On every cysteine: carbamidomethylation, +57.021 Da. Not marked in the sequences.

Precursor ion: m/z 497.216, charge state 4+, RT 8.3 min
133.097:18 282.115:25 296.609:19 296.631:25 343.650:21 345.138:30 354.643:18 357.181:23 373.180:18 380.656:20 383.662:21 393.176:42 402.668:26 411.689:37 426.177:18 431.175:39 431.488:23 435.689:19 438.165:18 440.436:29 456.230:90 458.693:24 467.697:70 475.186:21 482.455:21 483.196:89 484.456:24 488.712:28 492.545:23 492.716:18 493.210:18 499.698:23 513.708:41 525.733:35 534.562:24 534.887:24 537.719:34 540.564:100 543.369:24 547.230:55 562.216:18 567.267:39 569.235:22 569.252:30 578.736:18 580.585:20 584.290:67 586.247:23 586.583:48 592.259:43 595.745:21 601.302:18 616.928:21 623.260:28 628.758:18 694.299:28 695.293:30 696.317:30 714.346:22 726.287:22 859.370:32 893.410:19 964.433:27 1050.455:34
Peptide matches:
1. TQHGSGSGHSSSYEQHGSR | 85%
Modifications: none
Elemental formula: C78H116N30O32
Calculated mass: 1984.8372 Da
Intensity explained: 29%
Backbone bonds with an ion: 7 of 18
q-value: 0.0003
Protein match: Hornerin (HRNR, Q86YZ3)
Species: Homo sapiens
Stretches of unproven order: T1-Q2, G4-S5, G6-H9, S11-E14, H16-R19
Peak assignments: 456.230 -> y4; 584.290 -> y5 +Q; 1050.455 -> y9; 525.733 -> y9(2+); 569.252 -> y10(2+) +S; 492.545 -> y14(3+); 540.564 -> y16(3+) +GS; 586.247 -> y17(3+) +H; 567.267 -> y5-NH3; 859.370 -> y7-NH3; 493.210 -> b5-H2O; 492.716 -> precursor-H2O(4+); 586.583 -> y17(3+) 13C

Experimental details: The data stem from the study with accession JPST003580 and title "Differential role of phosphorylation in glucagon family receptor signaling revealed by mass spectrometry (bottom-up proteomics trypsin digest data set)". Material from Homo sapiens was analysed. Conditions of this sample: strain: FreeStyle 293-F; material: cells; treatment: vehicle (DMSO); time: 10 min. The proteins had been digested by trypsin.